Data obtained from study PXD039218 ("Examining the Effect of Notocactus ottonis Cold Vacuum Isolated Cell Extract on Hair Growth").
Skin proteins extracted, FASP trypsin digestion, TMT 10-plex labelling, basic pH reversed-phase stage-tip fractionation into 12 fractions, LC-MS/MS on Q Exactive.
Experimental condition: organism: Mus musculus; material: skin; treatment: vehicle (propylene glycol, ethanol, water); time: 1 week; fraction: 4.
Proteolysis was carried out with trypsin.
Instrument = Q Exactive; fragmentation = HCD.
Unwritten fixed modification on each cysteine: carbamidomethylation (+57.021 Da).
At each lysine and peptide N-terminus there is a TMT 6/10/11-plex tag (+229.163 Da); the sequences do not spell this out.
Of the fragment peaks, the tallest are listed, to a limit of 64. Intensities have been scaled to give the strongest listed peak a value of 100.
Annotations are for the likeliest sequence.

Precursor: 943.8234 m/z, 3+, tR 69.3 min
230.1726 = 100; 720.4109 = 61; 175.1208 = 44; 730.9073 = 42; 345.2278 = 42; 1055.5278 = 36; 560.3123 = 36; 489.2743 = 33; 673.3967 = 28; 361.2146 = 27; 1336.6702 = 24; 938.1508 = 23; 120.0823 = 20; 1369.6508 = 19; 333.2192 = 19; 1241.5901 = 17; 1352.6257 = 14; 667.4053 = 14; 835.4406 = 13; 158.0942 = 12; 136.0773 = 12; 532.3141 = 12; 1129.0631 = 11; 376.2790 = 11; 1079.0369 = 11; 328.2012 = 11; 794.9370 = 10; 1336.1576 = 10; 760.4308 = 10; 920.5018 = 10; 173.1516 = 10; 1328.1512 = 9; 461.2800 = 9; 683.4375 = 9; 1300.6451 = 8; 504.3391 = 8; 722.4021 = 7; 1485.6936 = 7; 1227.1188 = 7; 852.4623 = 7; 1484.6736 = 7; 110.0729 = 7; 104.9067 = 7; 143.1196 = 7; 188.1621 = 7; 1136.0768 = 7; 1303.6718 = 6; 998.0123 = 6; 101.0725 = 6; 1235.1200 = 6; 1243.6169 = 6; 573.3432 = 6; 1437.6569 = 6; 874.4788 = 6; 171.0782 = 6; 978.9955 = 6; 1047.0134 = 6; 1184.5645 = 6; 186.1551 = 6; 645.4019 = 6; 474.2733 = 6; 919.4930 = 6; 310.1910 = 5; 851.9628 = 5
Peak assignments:
101.0725 imm Q
120.0823 imm F
136.0773 imm Y
158.0942 y1-NH3
175.1208 y1
230.1726 tag ion
328.2012 y3-NH3
333.2192 a1
345.2278 y3
361.2146 b1
461.2800 a2
474.2733 y4
489.2743 b2
532.3141 a3
560.3123 b3
573.3432 y5
645.4019 a4
673.3967 b4
720.4109 y6
730.9073 b9^2
760.4308 b5
794.9370 b10^2
835.4406 y7
851.9628 b12^2
852.4623 b12^2 iso1
874.4788 b6
938.1508 p-NH3^3
998.0123 b14^2
1047.0134 b15-NH3^2
1055.5278 b15^2
1079.0369 y17^2
1129.0631 b16^2
1184.5645 y10
1235.1200 y20^2
1241.5901 y11
1352.6257 y12-NH3
1369.6508 y12
1484.6736 y13
Candidates, best first: {"MQAISNNKDQGGYEDFVEGLR": 0.99}
Modified residues: only the fixed ones | Calculated monoisotopic mass: 2828.4169 Da | Precursor error: +11.1 ppm | Explained intensity: 78% | Bond coverage: 17 of 20 | From protein: Myosin light chain 1/3, skeletal muscle isoform (Myl1, P05977) | Location: 111-131 | Precursor neutral mass: 2828.448 Da | Cleavage: one end was not made by the enzyme